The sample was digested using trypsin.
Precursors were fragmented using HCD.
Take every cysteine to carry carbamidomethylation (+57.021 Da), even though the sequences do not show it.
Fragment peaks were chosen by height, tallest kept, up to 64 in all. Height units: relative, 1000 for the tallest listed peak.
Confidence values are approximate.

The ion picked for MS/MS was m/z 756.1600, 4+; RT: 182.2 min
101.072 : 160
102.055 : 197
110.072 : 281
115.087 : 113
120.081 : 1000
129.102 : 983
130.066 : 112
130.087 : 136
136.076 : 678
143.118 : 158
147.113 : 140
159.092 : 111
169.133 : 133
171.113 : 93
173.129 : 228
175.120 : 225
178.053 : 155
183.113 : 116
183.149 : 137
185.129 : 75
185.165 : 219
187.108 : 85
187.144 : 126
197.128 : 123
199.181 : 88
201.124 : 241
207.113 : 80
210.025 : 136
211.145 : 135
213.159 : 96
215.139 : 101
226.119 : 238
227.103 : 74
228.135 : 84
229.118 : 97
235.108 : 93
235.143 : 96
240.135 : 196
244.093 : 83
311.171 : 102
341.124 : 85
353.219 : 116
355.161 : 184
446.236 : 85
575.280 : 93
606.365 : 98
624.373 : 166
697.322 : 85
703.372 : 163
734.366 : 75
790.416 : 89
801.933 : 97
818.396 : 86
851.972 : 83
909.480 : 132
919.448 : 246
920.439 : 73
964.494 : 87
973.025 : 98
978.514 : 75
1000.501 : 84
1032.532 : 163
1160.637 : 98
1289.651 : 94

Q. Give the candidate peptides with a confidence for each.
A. (pyro)-QKIASLPQEVQDVSLLEKITDKEAAER
ID confidence: 99%

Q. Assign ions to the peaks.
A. Q immonium 101.072; E immonium 102.055; y1 175.120; b2 240.135; b3 353.219; int(PQE) 355.161; y4 446.236; y5 575.280; b6-H2O 606.365; b6 624.373; y6 703.372; y14 2+ 801.933; y7 818.396; y8 919.448; y17-NH3 2+ 964.494; y17 2+ 973.025; b9 978.514; y9 1032.532; y10 1160.637; y11 1289.651